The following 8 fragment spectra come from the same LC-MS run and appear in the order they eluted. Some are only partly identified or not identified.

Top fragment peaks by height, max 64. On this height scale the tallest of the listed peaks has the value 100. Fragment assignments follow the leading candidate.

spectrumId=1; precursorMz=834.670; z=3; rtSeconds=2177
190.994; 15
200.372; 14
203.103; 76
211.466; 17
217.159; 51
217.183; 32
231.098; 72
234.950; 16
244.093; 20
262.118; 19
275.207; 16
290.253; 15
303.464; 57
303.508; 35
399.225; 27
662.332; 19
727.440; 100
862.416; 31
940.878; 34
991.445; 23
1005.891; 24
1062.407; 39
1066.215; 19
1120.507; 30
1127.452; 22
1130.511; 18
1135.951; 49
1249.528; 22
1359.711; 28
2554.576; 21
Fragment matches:
275.207  y2
662.332  y5
862.416  y7
991.445  y8
1120.507  y9
1249.528  y10
940.878  y15 2+
1062.407  y17 2+
1135.951  y18 2+
231.098  b2
1127.452  y18-NH3 2+
203.103  a2
244.093  int NE
262.118  int FN
Peptide call: TEFNEEDEEEEEEAEEEEKK at M+1 (90%)

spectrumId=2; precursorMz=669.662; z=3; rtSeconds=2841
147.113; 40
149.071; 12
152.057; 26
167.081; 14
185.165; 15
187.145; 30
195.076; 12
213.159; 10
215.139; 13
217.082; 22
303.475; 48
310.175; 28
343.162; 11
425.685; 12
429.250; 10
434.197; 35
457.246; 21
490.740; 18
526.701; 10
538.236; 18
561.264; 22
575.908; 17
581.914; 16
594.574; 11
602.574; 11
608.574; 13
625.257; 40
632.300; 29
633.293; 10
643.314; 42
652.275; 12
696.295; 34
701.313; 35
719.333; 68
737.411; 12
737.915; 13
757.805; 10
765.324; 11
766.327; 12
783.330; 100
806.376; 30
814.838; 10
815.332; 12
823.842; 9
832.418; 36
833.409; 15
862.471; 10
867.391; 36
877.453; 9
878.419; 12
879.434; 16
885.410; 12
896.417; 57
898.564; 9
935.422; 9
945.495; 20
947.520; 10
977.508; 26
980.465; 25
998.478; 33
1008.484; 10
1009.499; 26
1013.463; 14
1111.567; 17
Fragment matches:
538.236  y4
625.257  y5
696.295  y6
783.330  y7
896.417  y8
1009.499  y9
701.313  b7
885.410  b9
998.478  b10
1111.567  b11
561.264  y5-CH4SO
632.300  y6-CH4SO
719.333  y7-CH4SO
765.324  y7-H2O
832.418  y8-CH4SO
878.419  y8-H2O
867.391  b9-H2O
980.465  b10-H2O
Peptide call: PTDATTNPSLILSASSM(ox)ER (90%)

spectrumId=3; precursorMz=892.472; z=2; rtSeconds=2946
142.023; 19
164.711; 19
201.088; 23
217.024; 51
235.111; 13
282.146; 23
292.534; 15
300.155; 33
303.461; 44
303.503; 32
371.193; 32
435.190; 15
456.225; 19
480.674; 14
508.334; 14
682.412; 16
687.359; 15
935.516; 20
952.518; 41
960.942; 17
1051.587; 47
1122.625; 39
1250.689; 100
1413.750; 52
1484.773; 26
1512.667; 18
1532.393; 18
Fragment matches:
456.225  y4
952.518  y9
1051.587  y10
1122.625  y11
1250.689  y13
1413.750  y14
1484.773  y15
201.088  b2
300.155  b3
371.193  b4
282.146  b3-H2O
Peptide call: EAVAYGAAVQAAILHGDK (90%)

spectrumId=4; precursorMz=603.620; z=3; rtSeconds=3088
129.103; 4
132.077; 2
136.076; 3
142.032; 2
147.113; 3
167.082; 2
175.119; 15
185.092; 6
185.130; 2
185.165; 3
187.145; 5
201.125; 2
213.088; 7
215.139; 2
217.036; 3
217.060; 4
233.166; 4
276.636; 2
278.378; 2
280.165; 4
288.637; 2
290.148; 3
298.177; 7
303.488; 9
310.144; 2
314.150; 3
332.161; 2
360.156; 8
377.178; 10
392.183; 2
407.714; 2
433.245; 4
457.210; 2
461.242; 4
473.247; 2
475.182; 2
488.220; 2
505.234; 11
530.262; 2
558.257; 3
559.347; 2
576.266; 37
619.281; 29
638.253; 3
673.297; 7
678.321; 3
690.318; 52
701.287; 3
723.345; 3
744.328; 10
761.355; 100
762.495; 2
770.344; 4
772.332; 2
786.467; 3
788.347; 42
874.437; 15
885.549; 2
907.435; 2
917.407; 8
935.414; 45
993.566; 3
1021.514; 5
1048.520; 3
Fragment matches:
175.119  y1
290.148  y2
377.178  y3
505.234  y4
619.281  y5
310.144  y5 2+
690.318  y6
761.355  y7
874.437  y8
1021.514  y9
185.092  b2
298.177  b3
461.242  b4
576.266  b5
788.347  b7
935.414  b8
360.156  y3-NH3
673.297  y6-NH3
744.328  y7-NH3
167.082  b2-H2O
280.165  b3-H2O
558.257  b5-H2O
770.344  b7-H2O
917.407  b8-H2O
433.245  a4
185.130  int IA
201.125  int SI
213.088  int DP
392.183  int IYD
475.182  int DPDF
136.076  immonium Y
Peptide call: PSIYDPDFIAANQSDR (99%)

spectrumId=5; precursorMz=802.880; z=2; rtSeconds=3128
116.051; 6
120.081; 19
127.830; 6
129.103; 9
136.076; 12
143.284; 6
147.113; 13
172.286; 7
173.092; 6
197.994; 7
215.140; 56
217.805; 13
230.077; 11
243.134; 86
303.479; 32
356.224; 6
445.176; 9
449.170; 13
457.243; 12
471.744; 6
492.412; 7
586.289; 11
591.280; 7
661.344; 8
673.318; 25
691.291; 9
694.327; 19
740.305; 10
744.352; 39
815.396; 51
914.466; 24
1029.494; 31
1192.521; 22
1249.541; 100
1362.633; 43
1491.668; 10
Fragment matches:
147.113  y1
457.243  y3
586.289  y4
673.318  y5
744.352  y6
815.396  y7
914.466  y8
1029.494  y9
1192.521  y10
1249.541  y11
1362.633  y12
1491.668  y13
243.134  b2
356.224  b3
691.291  b6
129.103  y1-H2O
215.140  a2
449.170  int IGM(diox)D
120.081  immonium F
136.076  immonium Y
Peptide call: IEIGM(diox)DVAASEFYK (90%)

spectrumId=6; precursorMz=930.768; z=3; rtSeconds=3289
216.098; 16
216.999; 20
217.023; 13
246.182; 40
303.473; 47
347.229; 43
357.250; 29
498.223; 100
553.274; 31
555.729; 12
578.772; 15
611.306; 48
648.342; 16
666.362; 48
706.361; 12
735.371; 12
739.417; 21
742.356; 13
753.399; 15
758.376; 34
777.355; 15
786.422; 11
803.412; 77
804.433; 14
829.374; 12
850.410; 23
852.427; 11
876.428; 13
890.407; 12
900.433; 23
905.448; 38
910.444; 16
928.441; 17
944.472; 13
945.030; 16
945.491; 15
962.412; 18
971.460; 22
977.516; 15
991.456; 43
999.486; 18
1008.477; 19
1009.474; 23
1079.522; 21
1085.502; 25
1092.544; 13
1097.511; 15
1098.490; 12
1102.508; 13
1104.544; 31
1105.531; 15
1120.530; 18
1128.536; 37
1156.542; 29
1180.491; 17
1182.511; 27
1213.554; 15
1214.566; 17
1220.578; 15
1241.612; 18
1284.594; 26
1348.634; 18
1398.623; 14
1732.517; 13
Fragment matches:
246.182  y2
347.229  y3
498.223  y4
611.306  y5
758.376  y6
905.448  y7
1120.530  y9
553.274  b6
666.362  b7
753.399  b8
900.433  b9
971.460  b10
1085.502  b11
1156.542  b12
578.772  b12 2+
1213.554  b13
1284.594  b14
1398.623  b15
1102.508  y9-H2O
648.342  b7-H2O
735.371  b8-H2O
1092.544  b12-CH4SO
216.098  int NT
1214.566  b13 isotope
Peptide call: HTGSGILSM[+15.9949]ANAGANTNGSQFFIC[+47.9847]TVK (40%)

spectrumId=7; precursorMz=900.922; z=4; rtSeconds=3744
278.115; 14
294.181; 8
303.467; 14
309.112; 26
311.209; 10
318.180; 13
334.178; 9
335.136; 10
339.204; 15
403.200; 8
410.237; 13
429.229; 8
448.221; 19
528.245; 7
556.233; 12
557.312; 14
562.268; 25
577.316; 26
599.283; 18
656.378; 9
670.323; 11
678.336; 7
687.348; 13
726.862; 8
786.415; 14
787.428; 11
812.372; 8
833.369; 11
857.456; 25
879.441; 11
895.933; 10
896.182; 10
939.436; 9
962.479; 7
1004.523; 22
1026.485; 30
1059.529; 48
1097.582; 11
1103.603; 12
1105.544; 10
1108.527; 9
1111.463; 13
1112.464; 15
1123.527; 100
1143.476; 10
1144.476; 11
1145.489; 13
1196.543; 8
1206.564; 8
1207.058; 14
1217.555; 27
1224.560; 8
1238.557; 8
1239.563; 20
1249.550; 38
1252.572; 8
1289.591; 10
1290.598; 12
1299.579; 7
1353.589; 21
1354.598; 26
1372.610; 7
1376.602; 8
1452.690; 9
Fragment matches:
294.181  y2
577.316  y4
939.436  y7
1026.485  y8
1123.527  y9
562.268  y9 2+
1252.572  y10
1144.476  y19 2+
1249.550  y21 2+
833.369  y21 3+
1372.610  y23 2+
334.178  b3
448.221  b4
687.348  b7
786.415  b8
857.456  b9
1004.523  b10
1103.603  b11
1239.563  b23 2+
962.479  y8-CH4SO
1059.529  y9-CH4SO
528.245  b5-NH3
599.283  b6-NH3
670.323  b7-NH3
278.115  int YN
318.180  int VAF
335.136  int GYN
339.204  int PAAV
557.312  int PAAVAF
678.336  int PISGWH
Peptide call: IGYNPAAVAFVPISGWHGDNMLEPSTNM(ox)PWFK with a potassium ion in place of a proton (+37.956 Da); the site is not settled (40%)

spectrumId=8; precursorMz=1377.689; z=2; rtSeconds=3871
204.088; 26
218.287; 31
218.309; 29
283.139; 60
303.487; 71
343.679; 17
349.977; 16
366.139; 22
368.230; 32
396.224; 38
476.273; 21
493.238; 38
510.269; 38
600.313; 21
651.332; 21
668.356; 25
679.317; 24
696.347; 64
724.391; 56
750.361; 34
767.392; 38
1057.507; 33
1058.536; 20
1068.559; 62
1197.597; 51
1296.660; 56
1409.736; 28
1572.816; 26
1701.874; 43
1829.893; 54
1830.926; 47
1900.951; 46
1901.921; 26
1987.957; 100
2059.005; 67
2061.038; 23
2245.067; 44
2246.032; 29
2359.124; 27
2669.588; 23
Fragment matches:
476.273  y4
724.391  y6
1068.559  y10
1197.597  y11
1296.660  y12
1409.736  y13
1572.816  y14
1701.874  y15
1829.893  y17
1900.951  y18
1987.957  y19
2059.005  y20
2245.067  y21
2359.124  y22
283.139  b3
396.224  b4
510.269  b5
696.347  b6
767.392  b7
493.238  b5-NH3
679.317  b6-NH3
750.361  b7-NH3
368.230  a4
Peptide call: PANINWASAGAEYIVESTGVFTTIDK (95%)

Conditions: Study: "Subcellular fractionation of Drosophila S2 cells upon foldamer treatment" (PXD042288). The analysed material came from Drosophila melanogaster. Conditions of this sample: material: cultured cells; medium: Schneider's Drosophila medium; time: 48 h. Proteolysis was carried out with trypsin. The fragmentation method was HCD, and the measurements were made on Q Exactive HF.